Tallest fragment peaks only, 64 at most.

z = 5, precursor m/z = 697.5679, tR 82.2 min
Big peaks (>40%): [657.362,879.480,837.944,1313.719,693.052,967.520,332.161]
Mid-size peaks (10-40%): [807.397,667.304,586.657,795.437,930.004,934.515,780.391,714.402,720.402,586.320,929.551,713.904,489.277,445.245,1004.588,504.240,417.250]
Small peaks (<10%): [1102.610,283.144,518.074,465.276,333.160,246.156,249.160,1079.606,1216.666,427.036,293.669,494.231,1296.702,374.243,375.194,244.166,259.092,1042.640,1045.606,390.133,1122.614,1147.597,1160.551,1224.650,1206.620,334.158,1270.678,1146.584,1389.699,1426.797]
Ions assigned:
* 489.277 = y4+
* 1045.606 = y9+
* 1216.666 = y11+ +NG
* 1313.719 = y12+ +P
* 657.362 = y12++
* 1426.797 = y13+ +L
* 713.904 = y13++
* 795.437 = y14++ +Y
* 879.480 = y16++ +PA
* 586.657 = y16+++
* 967.520 = b10+
* 1224.650 = b12+ +KE
* 807.397 = b15++ +MEE
* 1296.702 = y12-NH3+
* 494.231 = b5-H2O+
* 259.092 = EE internal
* 332.161 = PAY internal
* 390.133 = EME internal
* 445.245 = IPAY internal
* 714.402 = y13++ M+1
Suggested sequence: HSLSSLATAVKEMEEIPAYLPNGTVLKDSVQR
Confidence: high, 90%
Alternatives: none close
Formula: C152H251N41O50S | Backbone bonds with an ion: 10 of 31 | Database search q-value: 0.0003 | From protein: Lysine-specific demethylase 5B (Kdm5b, Q80Y84) | Observed mass: 3482.803 Da

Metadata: Sample source (organism): Mus musculus. Conditions of this sample: material: nuclear extract; extract: GFP-trap immunoprecipitate. Digestion enzyme: trypsin. MS2 spectra: HCD, acquired on Q Exactive HF-X.